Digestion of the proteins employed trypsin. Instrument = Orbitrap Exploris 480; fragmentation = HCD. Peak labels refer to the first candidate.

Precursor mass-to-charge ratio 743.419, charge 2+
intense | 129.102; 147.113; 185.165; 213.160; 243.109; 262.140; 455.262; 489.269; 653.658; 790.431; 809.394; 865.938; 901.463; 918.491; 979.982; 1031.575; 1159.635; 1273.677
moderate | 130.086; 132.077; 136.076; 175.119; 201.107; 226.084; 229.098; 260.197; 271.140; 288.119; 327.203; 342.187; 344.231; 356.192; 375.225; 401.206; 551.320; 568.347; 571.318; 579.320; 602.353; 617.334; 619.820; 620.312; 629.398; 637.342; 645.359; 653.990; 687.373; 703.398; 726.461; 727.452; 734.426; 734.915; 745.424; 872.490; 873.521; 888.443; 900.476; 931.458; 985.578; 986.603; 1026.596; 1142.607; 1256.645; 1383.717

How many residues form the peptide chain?
13 residues.

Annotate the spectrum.
129.102 -> y1-H2O; 130.086 -> y1-NH3; 147.113 -> y1; 185.165 -> a2; 213.160 -> b2; 243.109 -> internal-NQ; 262.140 -> y2; 327.203 -> b3; 356.192 -> internal-NQL; 375.225 -> y3; 455.262 -> b4; 489.269 -> y4; 551.320 -> b5-NH3; 568.347 -> b5; 571.318 -> y10-H2O^2+; 602.353 -> y5; 637.342 -> y11^2+; 703.398 -> y6; 790.431 -> y7; 900.476 -> y8-H2O; 901.463 -> y8-NH3; 918.491 -> y8; 1031.575 -> y9; 1142.607 -> y10-NH3; 1159.635 -> y10; 1256.645 -> y11-NH3; 1273.677 -> y11

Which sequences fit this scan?
1) LVNQLQSTLNIDK | 0.99

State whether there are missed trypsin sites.
No, none.